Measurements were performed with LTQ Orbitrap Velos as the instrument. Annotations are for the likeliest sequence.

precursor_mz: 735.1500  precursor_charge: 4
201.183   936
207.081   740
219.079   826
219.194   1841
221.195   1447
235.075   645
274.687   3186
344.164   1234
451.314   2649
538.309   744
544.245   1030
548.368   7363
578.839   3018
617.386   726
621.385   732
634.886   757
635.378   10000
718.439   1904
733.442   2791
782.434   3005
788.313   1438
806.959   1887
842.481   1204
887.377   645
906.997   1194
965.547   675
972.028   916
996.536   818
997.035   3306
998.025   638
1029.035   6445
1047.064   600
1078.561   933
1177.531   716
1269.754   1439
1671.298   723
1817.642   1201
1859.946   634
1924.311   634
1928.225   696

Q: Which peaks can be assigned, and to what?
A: 451.314 y(1) | 548.368 y(2) | 274.687 y(2)^2 | 782.434 y(4) | 996.536 y(6) | 578.839 b(6)^2 | 1269.754 b(7) | 733.442 b(9)^2 | 806.959 b(10)^2 | 842.481 b(11)^2 | 906.997 b(12)^2 | 1029.035 b(14)^2 | 1078.561 b(15)^2 | 617.386 y(3)-H2O | 718.439 y(4)-CH4SO | 207.081 int(M(+15.99)S-CO) | 219.079 int(M(+15.99)A) | 235.075 int(M(+15.99)S) | 344.164 int(PVM(+15.99)) | 544.245 int(PVM(+15.99)AE)

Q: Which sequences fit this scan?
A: (+304.21)-STSSGK(+304.21)LPVM(+15.99)AEEDVM(+15.99)SPK(+304.21) [98%]

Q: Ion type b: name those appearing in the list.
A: b6, b7, b9, b10, b11, b12, b14 and b15.

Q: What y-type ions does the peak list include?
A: y1, y2, y4 and y6.